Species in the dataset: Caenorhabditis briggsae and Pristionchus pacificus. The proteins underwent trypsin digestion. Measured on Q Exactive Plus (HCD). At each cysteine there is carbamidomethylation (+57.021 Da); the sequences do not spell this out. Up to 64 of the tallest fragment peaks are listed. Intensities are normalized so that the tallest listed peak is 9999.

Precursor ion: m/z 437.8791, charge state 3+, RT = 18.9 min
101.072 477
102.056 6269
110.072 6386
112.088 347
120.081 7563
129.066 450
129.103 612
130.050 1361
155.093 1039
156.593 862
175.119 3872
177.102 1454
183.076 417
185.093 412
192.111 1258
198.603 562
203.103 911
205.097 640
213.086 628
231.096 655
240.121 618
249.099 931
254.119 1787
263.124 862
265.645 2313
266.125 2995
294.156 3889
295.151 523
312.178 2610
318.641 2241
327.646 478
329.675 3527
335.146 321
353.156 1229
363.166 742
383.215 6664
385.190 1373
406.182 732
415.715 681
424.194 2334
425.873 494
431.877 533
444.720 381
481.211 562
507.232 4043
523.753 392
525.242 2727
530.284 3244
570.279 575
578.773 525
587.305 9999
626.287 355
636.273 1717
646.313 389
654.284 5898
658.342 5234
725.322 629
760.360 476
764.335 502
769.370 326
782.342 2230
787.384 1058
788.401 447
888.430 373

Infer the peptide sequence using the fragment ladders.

Precursor neutral mass is 1310.615 Da (m/z 437.8791, charge state 3+).

y fragments, read from the C-terminus, starting with one water and one proton (19.018):
y1 175.119: +156.101 = R
y2 312.178: +137.059 = H
y3 383.215: +71.037 = A
y4 530.284: +147.069 = F
y5 587.305: +57.021 = G
y6 658.342: +71.037 = A
y7 787.384: +129.042 = E
y8 888.430: +101.046 = T
Taking the last y ion from MH+ leaves 423.19 = a gap (residues unknown)

b series, N-terminal end first, starting from the mass of a proton (1.007):
b2 266.125: +265.118 = tentatively H + Q, order unknown
b3 353.156: +87.031 = S
b4 424.194: +71.038 = A
b5 525.242: +101.048 = T
b6 654.284: +129.042 = E
b7 725.322: +71.038 = A
b8 782.342: +57.020 = G

From these steps alone: <265.118>SATEAGFAHR.

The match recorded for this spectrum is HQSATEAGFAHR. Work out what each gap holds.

The gap of 265.118 is HQ, calculated 265.117.
Whole peptide: calculated 1310.612 Da, measured 1310.615.

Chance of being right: 0.99
Fragment ions:
175.119 y1
312.178 y2
156.593 y2^2
383.215 y3
192.111 y3^2
530.284 y4
265.645 y4^2
587.305 y5
294.156 y5^2
658.342 y6
329.675 y6^2
787.384 y7
888.430 y8
444.720 y8^2
523.753 y10^2
266.125 b2
353.156 b3
424.194 b4
525.242 b5
263.124 b5^2
654.284 b6
327.646 b6^2
725.322 b7
363.166 b7^2
782.342 b8
295.151 y2-NH3
570.279 y5-NH3
769.370 y7-H2O
385.190 y7-H2O^2
578.773 y11-H2O^2
249.099 b2-NH3
335.146 b3-H2O
406.182 b4-H2O
507.232 b5-H2O
254.119 b5-H2O^2
636.273 b6-H2O
318.641 b6-H2O^2
764.335 b8-H2O
626.287 a6
431.877 parent-H2O^3
129.066 AG internal
177.102 GF-CO internal
203.103 TE-CO internal
205.097 GF internal
213.086 TE-H2O internal
231.096 TE internal
101.072 immonium Q
102.056 immonium E
110.072 immonium H
112.088 immonium R-NH3
120.081 immonium F